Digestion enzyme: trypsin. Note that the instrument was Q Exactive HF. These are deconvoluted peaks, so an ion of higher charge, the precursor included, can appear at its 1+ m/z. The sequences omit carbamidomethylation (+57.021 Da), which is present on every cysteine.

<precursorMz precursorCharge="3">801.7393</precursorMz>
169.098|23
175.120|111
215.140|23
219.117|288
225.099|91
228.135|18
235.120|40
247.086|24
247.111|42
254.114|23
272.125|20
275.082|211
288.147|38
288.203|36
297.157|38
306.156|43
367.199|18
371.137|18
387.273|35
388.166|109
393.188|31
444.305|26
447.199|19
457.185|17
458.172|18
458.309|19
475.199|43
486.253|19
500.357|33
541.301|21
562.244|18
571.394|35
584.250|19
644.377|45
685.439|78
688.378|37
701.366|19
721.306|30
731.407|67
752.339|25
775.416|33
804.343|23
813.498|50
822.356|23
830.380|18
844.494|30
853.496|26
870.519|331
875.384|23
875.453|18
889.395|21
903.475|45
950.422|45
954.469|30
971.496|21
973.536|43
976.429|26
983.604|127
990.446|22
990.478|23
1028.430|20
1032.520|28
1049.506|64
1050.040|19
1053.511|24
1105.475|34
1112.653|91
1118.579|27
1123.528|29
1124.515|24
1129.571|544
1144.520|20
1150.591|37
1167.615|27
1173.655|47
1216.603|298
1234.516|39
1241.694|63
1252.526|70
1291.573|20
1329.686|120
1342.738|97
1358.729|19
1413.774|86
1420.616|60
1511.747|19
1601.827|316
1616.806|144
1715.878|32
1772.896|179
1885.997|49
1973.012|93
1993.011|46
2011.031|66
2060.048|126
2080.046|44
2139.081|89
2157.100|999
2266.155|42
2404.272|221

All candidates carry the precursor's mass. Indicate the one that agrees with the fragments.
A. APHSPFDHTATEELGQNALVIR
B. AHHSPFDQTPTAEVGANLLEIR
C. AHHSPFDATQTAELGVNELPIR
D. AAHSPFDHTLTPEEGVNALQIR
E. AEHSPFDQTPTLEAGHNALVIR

A fits best.

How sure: confident, 99%
Assigned peaks:
- 175.12: y1
- 288.20: y2
- 387.27: y3
- 500.36: y4
- 571.39: y5
- 685.44: y6
- 813.50: y7
- 870.52: y8
- 983.60: y9
- 1112.65: y10
- 1241.69: y11
- 1342.74: y12
- 1413.77: y13
- 2011.03: y18
- 169.10: b2
- 306.16: b3
- 393.19: b4
- 752.34: b7
- 889.40: b8
- 990.45: b9
- 1291.57: b12
- 1420.62: b13
- 853.50: y8-NH3
- 875.45: y16-NH3(2+)
- 1993.01: y18-H2O
- 2080.05: y19-H2O
- 288.15: b3-H2O
- 1144.52: b11-H2O
- 1049.51: b20-H2O(2+)